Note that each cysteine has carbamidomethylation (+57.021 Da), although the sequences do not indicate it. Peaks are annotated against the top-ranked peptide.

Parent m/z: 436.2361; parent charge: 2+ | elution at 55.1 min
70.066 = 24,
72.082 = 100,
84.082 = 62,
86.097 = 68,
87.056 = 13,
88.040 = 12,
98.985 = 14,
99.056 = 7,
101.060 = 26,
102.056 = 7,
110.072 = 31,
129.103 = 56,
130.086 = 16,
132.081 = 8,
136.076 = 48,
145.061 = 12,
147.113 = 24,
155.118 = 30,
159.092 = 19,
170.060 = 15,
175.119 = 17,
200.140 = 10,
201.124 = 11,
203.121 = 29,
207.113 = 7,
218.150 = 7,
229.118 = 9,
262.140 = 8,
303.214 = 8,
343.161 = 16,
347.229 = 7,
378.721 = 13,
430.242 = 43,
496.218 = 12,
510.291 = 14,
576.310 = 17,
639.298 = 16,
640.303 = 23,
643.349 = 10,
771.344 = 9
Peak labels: Imm-P (70.07) | Imm-V (72.08) | Imm-L/I (86.10) | Imm-N (87.06) | Imm-D (88.04) | y1+ (175.12) | a2+ (201.12) | y4-NH3++ (207.11) | b2+ (229.12) | b3+ (343.16) | y4+ (430.24) | y6+ (643.35)
Proposed peptides:
#1 LDNVPSAR [60%]
#2 DIPRAGDK [15%]
#3 another sequence or form [25%]
Another sequence also explains some of the peaks.

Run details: Organism: Saccharomyces cerevisiae. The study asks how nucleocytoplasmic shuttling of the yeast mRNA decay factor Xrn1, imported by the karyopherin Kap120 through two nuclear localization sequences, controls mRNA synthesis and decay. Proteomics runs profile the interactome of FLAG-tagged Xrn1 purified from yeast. Experimental condition: treatment: anti-FLAG pull-down (bait Xrn1-FLAG); extract: SDS-PAGE in-gel tryptic digest. Cleavage enzyme: trypsin. Spectra were recorded on Q Exactive using HCD fragmentation.